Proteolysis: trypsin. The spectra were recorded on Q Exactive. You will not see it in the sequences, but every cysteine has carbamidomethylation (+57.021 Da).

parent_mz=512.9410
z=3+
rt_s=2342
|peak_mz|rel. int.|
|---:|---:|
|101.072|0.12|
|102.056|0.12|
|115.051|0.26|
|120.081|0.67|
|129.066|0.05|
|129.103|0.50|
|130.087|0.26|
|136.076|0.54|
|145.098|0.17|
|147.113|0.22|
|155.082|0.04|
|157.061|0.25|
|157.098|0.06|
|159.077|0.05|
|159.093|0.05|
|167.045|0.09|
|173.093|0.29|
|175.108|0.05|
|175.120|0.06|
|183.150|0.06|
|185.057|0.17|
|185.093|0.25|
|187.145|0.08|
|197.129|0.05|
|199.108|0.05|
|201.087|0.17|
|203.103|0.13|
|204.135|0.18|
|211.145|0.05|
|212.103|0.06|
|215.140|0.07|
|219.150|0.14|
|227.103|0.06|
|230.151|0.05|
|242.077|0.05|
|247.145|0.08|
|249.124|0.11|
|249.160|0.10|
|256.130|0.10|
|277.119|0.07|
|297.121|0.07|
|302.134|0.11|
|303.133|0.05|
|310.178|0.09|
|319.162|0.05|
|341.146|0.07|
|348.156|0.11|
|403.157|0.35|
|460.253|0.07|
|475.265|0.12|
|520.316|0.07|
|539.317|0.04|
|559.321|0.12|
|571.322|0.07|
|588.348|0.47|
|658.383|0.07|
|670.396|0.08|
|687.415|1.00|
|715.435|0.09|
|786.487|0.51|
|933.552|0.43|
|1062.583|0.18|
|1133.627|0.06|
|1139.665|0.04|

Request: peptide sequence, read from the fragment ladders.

Taking the precursor at m/z 512.9410 with its charge of 3+, we get a neutral mass of 1535.801 Da.

Series: y; read from: C-terminus; start: water plus a proton (19.018):
y1 147.113: +128.095 = K
y2 204.135: +57.022 = G
y3 319.162: +115.027 = D
y4 475.265: +156.103 = R
y5 588.348: +113.083 = L/I
y6 687.415: +99.067 = V
y7 786.487: +99.072 = V
y8 933.552: +147.065 = F
y9 1062.583: +129.031 = E
y10 1133.627: +71.044 = A
Gap between the last y ion and the whole peptide (MH+): 403.18 = a gap that this step does not resolve

Partial sequence: [403.18]AEFVVLRDGK. L stands for leucine or isoleucine, which have the same mass.

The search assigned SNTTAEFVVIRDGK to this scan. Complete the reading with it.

403.18 = SNTT (calculated 403.170)
Its calculated mass is 1535.794 Da, and the precursor gives 1535.801.

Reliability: confident
What each peak is: imm E at 102.056; imm F at 120.081; y1-H2O at 129.103; y1-NH3 at 130.087; internal TA-CO at 145.098; y1 at 147.113; internal TA-H2O at 155.082; internal TA at 173.093; internal TT-CO at 175.108; b2-NH3 at 185.057; internal TT-H2O at 185.093; internal AE at 201.087; internal TT at 203.103; y2 at 204.135; internal FV-CO at 219.150; internal FV at 247.145; internal EF-CO at 249.124; internal EF at 277.119; y3-NH3 at 302.134; b3 at 303.133; y3 at 319.162; internal AEF at 348.156; y4 at 475.265; y5-NH3 at 571.322; y5 at 588.348; y6-NH3 at 670.396; y6 at 687.415; y7 at 786.487; y8 at 933.552; y9 at 1062.583; y10 at 1133.627